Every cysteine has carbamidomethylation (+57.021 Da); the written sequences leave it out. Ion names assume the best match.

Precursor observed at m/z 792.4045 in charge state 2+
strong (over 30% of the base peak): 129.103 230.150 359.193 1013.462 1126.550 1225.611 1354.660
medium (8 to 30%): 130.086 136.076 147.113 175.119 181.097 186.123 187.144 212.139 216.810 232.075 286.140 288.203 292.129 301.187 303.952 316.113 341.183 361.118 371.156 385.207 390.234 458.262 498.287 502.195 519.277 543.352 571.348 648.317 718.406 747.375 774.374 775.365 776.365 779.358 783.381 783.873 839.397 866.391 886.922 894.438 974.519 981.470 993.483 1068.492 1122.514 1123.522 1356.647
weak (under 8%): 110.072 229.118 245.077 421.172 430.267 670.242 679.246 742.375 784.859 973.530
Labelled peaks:
  147.113 y1 +K
  390.234 y4 +GSV
  519.277 y5 +E
  648.317 y6 +E
  779.358 y7 +M
  866.391 y8 +S
  1013.462 y9 +F
  1126.550 y10 +I
  1225.611 y11 +V
  1354.660 y12 +E
  230.150 b2 +TK
  359.193 b3 +E
  458.262 b4 +V
  571.348 b5 +I
  718.406 b6 +F
  129.103 y1-H2O
  130.086 y1-NH3
  212.139 b2-H2O
  341.183 b3-H2O
  430.267 a4
  543.352 a5
  229.118 int(EV)
  316.113 int(EEG)
Top candidate: TKEVIFSMEEGSVK 99%
Calculated monoisotopic mass: 1582.7913 Da
Mass error: +2.0 ppm
Share of listed intensity explained: 56%
Bond coverage: 10 of 13
Protein: Echinoderm microtubule-associated protein-like 2 (Eml2, Q7TNG5)
Location: 9-22
Protein's organism: Mus musculus
Order taken from the database: T1-K2, G11-V13

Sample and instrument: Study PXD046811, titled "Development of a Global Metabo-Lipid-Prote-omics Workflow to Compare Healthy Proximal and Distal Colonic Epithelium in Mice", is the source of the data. Material from Mus musculus was analysed. Sample details: genotype: wild type; health: healthy. The peptides result from digestion with trypsin. These are HCD spectra acquired on Q Exactive HF-X.